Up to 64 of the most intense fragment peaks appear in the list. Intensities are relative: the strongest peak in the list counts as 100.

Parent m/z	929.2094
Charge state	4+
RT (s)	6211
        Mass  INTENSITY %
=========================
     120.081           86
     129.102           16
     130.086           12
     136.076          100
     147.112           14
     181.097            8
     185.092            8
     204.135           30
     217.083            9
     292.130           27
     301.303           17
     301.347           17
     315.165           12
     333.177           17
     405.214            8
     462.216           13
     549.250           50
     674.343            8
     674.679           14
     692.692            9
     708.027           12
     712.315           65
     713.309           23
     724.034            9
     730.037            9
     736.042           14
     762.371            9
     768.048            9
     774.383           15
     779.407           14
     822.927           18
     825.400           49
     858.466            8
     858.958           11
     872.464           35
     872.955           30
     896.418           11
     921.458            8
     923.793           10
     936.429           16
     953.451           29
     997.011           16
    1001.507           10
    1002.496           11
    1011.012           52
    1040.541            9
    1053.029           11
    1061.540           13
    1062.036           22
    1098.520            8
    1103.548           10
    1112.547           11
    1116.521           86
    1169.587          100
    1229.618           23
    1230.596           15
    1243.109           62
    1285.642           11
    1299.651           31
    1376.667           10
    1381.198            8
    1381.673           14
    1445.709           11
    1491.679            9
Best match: TSIQRGLVLRNESCSVNYTTDFIYQLYSEEGK (confident, 99%)
Mods: none
Elemental formula: C162H253N43O55S
Monoisotopic mass: 3712.8043 Da
Intensity explained: 78%
Cleavages seen: 17 of 31
Source protein: ATP-dependent 6-phosphofructokinase, platelet type (Pfkp, Q9WUA3)
Order taken from the database: T1-C14, N17-Y18
What each peak is: y1 = 147.112, y2 = 204.135, y3 = 333.177, y4 = 462.216, y5 = 549.250, y6 = 712.315, y7 = 825.400, y8 = 953.451, y9 = 1116.521, y10 = 1229.618, y11 = 1376.667, y12 = 1491.679, b14^2 = 779.407, b15^2 = 822.927, b16^2 = 872.464, b18^2 = 1011.012, b18^3 = 674.343, b19^2 = 1061.540, b19^3 = 708.027, b21^2 = 1169.587, b22^2 = 1243.109, b23^2 = 1299.651, b24^2 = 1381.198, b26^3 = 1001.507, y1-18 = 129.102, y1-17 = 130.086, y3-18 = 315.165, y8-17 = 936.429, y9-18 = 1098.520, b18-17^2 = 1002.496, b19-17^2 = 1053.029, b20-17^2 = 1103.548, internal-ES = 217.083, internal-YQ = 292.130, internal-IYQ = 405.214, Imm-F = 120.081, Imm-Y = 136.076, b18^3 iso1 = 674.679, b19^2 iso1 = 1062.036

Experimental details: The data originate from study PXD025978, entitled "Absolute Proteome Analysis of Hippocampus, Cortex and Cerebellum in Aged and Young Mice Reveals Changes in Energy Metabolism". The analysed material came from Mus musculus. Sample conditions: strain: C57BL/10J; extract: SDS lysate, MED FASP LysC and trypsin digest. The digesting enzyme was trypsin. For these measurements the instrument was Q Exactive HF and fragmentation was done by HCD.